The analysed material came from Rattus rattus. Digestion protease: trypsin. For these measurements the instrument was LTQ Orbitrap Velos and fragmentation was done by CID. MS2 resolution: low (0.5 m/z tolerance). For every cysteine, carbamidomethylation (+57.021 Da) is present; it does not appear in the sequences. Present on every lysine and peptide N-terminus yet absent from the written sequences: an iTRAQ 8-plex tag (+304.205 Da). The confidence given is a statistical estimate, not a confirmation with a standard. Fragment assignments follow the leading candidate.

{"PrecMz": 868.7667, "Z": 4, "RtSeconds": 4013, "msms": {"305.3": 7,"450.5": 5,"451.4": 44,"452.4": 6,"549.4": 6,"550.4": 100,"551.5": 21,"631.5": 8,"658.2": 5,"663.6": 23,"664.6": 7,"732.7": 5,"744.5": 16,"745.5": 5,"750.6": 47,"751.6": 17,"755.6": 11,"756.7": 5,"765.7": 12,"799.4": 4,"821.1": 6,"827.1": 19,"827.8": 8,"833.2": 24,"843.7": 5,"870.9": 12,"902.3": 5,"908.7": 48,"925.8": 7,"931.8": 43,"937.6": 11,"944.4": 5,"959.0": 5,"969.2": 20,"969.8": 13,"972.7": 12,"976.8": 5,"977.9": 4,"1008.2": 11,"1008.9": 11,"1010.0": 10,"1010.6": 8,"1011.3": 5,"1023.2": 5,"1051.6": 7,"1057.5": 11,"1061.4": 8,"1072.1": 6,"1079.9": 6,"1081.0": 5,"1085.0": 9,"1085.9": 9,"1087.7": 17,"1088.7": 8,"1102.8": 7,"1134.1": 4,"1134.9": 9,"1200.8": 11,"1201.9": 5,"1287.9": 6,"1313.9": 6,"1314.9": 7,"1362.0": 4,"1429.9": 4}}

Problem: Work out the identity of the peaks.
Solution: y1+ = 451.4 | y2+ = 550.4 | y3+ = 663.6 | y4+ = 750.6 | y6+ = 976.8 | b3+ = 631.5 | b4+ = 744.5 | b5+ = 843.7 | b6+ = 972.7 | b7+ = 1087.7 | b8+ = 1200.8 | b9+ = 1313.9 | b11++ = 765.7 | b19++ = 1362.0 | y1+ 13C = 452.4 | y2+ 13C = 551.5 | y3+ 13C = 664.6 | b4+ 13C = 745.5 | y4+ 13C = 751.6 | b7+ 13C = 1088.7 | b8+ 13C = 1201.9

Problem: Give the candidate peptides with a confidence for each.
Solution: NVLIVEDIIDTGKTM[+15.9949]QTLLSLVK
Probability correct: 0.99

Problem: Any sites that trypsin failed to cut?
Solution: Yes: after K13 (1 in all).

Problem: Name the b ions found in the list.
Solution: b3, b4, b5, b6, b7, b8, b9, b11 and b19.

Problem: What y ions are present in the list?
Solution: y1, y2, y3, y4 and y6.